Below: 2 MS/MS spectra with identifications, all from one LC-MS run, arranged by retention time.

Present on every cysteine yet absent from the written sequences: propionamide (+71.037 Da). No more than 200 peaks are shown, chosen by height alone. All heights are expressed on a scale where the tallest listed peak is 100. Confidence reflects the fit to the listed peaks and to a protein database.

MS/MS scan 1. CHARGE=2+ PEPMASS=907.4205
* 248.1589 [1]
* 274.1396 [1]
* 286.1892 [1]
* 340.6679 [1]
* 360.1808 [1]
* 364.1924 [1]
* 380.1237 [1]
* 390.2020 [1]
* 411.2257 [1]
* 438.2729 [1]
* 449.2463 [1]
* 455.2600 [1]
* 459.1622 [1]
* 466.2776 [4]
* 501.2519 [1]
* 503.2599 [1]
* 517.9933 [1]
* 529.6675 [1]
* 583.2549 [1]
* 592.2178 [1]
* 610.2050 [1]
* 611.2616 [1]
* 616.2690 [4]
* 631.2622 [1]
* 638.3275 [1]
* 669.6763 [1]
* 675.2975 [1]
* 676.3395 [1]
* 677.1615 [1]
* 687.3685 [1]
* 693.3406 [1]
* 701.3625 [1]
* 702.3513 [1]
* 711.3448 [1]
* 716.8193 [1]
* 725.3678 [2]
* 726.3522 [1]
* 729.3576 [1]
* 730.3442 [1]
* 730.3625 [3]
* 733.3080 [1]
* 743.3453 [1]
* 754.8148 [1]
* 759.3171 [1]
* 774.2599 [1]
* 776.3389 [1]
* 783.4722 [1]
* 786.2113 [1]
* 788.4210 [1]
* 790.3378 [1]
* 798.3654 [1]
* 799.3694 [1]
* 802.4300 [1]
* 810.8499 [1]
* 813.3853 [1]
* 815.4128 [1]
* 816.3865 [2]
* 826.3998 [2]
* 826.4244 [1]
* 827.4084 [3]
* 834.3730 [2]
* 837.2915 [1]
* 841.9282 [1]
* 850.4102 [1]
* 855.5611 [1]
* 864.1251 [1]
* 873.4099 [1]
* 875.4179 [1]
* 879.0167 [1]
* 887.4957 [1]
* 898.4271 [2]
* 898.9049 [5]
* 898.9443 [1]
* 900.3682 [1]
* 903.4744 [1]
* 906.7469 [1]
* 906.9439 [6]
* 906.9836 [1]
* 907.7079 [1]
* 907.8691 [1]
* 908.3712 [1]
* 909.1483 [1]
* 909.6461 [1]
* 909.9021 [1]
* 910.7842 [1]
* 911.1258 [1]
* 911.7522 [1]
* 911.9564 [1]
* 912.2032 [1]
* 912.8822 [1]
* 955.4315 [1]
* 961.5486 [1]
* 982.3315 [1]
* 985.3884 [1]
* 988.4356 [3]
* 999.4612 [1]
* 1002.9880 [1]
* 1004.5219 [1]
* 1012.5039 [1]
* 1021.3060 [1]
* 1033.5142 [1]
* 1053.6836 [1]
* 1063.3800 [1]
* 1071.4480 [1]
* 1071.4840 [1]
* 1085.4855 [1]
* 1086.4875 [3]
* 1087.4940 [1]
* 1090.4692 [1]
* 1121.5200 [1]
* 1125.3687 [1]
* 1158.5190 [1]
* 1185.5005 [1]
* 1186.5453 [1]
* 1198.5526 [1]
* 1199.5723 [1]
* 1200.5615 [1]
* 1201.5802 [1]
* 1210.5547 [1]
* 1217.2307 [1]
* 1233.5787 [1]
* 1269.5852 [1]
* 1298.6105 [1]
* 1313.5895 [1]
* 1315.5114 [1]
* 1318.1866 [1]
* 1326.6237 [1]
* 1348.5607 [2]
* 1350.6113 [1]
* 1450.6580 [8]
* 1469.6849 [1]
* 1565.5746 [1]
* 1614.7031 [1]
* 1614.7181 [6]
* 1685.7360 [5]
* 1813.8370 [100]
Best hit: SLYHDISGDTSGDYRK
Probability correct: 99%
Fragment ions:
mz,ion
466.2776,y3+
638.3275,y5+
725.3678,y6+
826.3998,y7+
1085.4855,y10+
1198.5526,y11+
1313.5895,y12+
1450.6580,y13+
364.1924,b3+
501.2519,b4+
616.2690,b5+
729.3576,b6+
816.3865,b7+
873.4099,b8+
988.4356,b9+
1348.5607,b13+
834.3730,b15++
286.1892,y2-NH3+
449.2463,y3-NH3+
716.8193,y13-H2O++
711.3448,b6-H2O+
798.3654,b7-H2O+
1071.4840,b10-H2O+
1158.5190,b11-H2O+
701.3625,a6+
898.4271,p-H2O++
898.9049,p-NH3++
1813.8370,p+

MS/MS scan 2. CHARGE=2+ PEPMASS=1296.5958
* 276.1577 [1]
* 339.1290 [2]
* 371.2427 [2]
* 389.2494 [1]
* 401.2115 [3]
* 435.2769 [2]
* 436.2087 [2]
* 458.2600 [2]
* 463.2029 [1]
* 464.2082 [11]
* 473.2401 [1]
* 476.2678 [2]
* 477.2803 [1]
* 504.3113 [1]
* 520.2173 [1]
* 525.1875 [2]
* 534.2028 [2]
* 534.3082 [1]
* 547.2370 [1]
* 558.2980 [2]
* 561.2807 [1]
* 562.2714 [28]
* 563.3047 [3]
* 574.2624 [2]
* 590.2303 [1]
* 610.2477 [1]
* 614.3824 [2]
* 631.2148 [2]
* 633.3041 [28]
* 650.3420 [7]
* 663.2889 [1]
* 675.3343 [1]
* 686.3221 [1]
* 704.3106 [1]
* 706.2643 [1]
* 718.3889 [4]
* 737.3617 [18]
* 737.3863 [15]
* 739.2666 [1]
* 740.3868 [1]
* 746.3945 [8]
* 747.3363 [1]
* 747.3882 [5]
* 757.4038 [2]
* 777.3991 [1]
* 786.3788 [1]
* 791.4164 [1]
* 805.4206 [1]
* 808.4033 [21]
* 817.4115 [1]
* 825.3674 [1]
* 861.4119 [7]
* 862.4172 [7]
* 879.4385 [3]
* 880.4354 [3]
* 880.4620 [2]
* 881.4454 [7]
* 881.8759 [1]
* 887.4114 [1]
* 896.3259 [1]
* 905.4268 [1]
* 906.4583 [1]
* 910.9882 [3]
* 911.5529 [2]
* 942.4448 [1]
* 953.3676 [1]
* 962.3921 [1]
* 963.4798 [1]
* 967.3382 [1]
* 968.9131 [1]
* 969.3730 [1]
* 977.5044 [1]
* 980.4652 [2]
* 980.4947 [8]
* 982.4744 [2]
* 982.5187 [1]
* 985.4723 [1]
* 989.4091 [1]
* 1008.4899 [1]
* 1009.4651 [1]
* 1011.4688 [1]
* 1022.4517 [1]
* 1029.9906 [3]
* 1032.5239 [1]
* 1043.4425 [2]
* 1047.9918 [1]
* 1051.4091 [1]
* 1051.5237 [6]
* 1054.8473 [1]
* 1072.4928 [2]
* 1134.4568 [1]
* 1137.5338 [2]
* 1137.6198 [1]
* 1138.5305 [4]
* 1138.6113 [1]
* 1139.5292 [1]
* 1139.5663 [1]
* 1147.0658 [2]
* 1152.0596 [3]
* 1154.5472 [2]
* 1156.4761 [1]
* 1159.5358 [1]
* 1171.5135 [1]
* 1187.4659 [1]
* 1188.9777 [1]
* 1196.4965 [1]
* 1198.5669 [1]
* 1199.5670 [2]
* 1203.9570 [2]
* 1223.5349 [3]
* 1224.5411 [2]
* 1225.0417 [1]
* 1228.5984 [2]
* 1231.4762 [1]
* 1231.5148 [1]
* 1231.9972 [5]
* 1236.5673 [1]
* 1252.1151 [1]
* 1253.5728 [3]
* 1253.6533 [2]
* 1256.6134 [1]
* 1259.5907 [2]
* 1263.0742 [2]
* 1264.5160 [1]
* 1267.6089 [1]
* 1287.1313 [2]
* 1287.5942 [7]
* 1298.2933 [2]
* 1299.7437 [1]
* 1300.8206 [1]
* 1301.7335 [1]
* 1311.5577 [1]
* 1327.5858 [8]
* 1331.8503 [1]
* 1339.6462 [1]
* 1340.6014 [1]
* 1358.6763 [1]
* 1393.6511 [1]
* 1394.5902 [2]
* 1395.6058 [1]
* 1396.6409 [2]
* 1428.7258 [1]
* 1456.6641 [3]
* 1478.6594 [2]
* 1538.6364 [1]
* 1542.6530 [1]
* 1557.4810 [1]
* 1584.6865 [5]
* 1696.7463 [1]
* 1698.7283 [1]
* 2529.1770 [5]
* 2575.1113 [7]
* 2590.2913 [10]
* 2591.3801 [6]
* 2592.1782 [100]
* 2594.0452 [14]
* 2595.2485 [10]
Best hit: LCYVALDFEQEMATVASSSSLEK
Probability correct: 90%
Fragment ions:
mz,ion
276.1577,y2+
476.2678,y4+
563.3047,y5+
650.3420,y6+
737.3617,y7+
808.4033,y8+
1339.6462,y13+
1253.5728,b10+
1584.6865,b13+
458.2600,y4-H2O+
633.3041,y6-NH3+
1236.5673,b10-NH3+
1287.5942,p-H2O++

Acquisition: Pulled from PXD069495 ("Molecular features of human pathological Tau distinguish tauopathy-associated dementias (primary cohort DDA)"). Taxonomy: Homo sapiens. Sample details: material: cerebral cortex; clinical group: chronic traumatic encephalopathy; extract: sarkosyl-insoluble fraction. The protease used was trypsin. Spectrometer: timsTOF Pro.